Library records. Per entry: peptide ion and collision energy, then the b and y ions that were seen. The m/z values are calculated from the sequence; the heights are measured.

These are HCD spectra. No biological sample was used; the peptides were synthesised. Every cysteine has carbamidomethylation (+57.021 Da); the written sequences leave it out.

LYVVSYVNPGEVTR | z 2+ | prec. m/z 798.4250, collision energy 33
<peaks>
  175.1190;17 y(1)
  276.1666;5 y(2)
  277.1547;100 b(2)
  375.2350;8 y(3)
  376.2231;36 b(3)
  658.3519;41 y(6)
  772.3948;42 y(7)
  871.4632;36 y(8)
  1034.5265;27 y(9)
  1121.5586;63 y(10)
  1220.6270;38 y(11)
  1221.6150;33 b(11)
  1319.6954;13 y(12)
  1320.6835;13 b(12)
</peaks>

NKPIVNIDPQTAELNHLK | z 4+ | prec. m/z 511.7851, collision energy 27
<peaks>
  147.1128;9 y(1)
  243.1452;7 b(2)
  260.1969;2 y(2)
  333.7003;7 b(6)++
  384.2120;21 y(10)+++
  397.2558;3 y(3)
  412.7349;2 y(7)++
  422.5543;2 y(11)+++
  447.7558;2 b(8)++
  453.2820;29 b(4)
  552.3504;15 b(5)
  575.8144;100 y(10)++
  595.6478;3 b(16)+++
  601.3317;2 y(16)+++
  624.3828;4 y(5)
  633.3279;37 y(11)++
  666.3933;23 b(6)
  689.8699;9 y(12)++
  746.8914;11 y(13)++
  753.4254;7 y(6)
  824.4625;7 y(7)
  894.5043;3 b(8)
  925.5101;15 y(8)
  1053.5687;3 y(9)
  1150.6215;5 y(10)
  1265.6484;3 y(11)
</peaks>

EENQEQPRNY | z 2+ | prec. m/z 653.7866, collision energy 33
<peaks>
  182.0812;2 y(1)
  259.0925;7 b(2)
  296.1241;1 y(2)
  373.1354;4 b(3)
  452.2252;6 y(3)
  501.1940;4 b(4)
  524.7440;1 y(8)++
  549.2780;100 y(4)
  630.2366;3 b(5)
  677.3365;35 y(5)
  758.2952;1 b(6)
  806.3792;33 y(6)
  934.4377;13 y(7)
  1011.4490;1 b(8)
  1048.4806;18 y(8)
</peaks>

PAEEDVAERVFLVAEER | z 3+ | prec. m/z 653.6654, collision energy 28
<peaks>
  169.0972;38 b(2)
  175.1190;11 y(1)
  298.1397;19 b(3)
  304.1616;19 y(2)
  427.1823;8 b(4)
  499.2329;6 b(9)++
  504.2412;9 y(4)
  542.2093;9 b(5)
  548.7671;15 b(10)++
  559.8195;5 y(9)++
  603.3097;13 y(5)
  622.3013;11 b(11)++
  624.3408;6 y(10)++
  659.8593;22 y(11)++
  678.8433;12 b(12)++
  709.3936;28 y(12)++
  716.3937;8 y(6)
  728.3776;7 b(13)++
  763.8961;3 b(14)++
  766.9070;33 y(13)++
  831.4283;43 y(14)++
  863.4622;6 y(7)
  895.9496;100 y(15)++
  931.4681;84 y(16)++
</peaks>